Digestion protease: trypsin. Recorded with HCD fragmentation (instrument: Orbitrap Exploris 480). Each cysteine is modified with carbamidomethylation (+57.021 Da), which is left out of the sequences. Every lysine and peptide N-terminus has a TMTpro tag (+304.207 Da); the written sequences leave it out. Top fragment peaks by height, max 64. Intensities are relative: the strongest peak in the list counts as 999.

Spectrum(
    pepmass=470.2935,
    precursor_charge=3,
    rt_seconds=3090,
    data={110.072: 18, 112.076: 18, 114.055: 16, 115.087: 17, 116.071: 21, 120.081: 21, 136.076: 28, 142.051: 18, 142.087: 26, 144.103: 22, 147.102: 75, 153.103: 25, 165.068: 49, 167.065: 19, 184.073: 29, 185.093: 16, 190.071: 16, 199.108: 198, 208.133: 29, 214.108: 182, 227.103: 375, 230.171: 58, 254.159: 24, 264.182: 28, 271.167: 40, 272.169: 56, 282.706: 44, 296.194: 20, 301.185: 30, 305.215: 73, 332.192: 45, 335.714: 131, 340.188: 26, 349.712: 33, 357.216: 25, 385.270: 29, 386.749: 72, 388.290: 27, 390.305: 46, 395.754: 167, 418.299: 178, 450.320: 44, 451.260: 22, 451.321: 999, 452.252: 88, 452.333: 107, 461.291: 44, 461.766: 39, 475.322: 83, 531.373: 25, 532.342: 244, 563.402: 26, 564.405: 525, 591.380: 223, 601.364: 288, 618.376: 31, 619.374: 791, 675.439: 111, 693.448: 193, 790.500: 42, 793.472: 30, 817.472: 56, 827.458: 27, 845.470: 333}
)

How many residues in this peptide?
8 residues long.

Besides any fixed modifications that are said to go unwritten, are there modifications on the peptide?
No.

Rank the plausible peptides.
IGGSPEIK (prob. 0.99)

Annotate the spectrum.
185.093 internal SP; 199.108 internal PE-CO; 227.103 internal PE; 282.706 y2 2+; 305.215 whole tag; 340.188 internal PEI; 386.749 y4-H2O 2+; 390.305 a1; 395.754 y4 2+; 418.299 b1; 451.321 y1; 475.322 b2; 532.342 b3; 564.405 y2; 591.380 a4; 601.364 b4-H2O; 619.374 b4; 675.439 y3-H2O; 693.448 y3; 790.500 y4; 817.472 a6; 827.458 b6-H2O; 845.470 b6

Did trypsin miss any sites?
Count: 0.

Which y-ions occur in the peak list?
y1, y2, y3 and y4.

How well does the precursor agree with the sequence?
The calculated m/z equals 470.2934; accordingly, the error equals +0.3 ppm.

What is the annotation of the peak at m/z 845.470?
The peak at m/z 845.470 belongs to b6, i.e. the first 6 residues (IGGSPE), charge 1+.